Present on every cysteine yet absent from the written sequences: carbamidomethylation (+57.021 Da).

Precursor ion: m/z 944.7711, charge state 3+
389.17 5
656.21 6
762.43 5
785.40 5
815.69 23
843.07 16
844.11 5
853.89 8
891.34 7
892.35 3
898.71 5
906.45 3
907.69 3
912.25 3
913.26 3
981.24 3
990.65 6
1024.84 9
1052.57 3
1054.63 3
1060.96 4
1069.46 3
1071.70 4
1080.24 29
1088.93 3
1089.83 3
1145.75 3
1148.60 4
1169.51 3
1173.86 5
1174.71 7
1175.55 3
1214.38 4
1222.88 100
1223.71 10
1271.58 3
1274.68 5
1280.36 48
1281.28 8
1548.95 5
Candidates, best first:
#1 ICDPGLT(fo)SFEPEALGNLVEGMDFHR [fair]
#2 ICDPGLTS(fo)FEPEALGNLVEGMDFHR [speculative]
Too few site-determining ions to place the modification firmly.
Assigned peaks (best match):
389.17: b3
762.43: y6
785.40: b7
815.69: y22^3
843.07: y15^2
853.89: y23^3
891.34: y7
892.35: y7+i
907.69: y16^2
981.24: y17^2
990.65: y8
1024.84: y18^2
1080.24: y19-H2O^2
1088.93: y19^2
1145.75: y20^2
1148.60: b10
1222.88: y22^2
1274.68: y11
1280.36: y23^2

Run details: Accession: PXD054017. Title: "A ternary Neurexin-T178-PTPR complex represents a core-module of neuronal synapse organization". Species listed for the study: Mus musculus and Rattus norvegicus. Sample details: material: brain membrane fraction; genotype: NRX3 knockout; treatment: affinity purification with anti-NRX3; method: Orbitrap Elite, CID top10. Proteins were subjected to digestion with trypsin. Fragmentation was carried out by CID. Expect fragment mass errors of up to 0.5 m/z.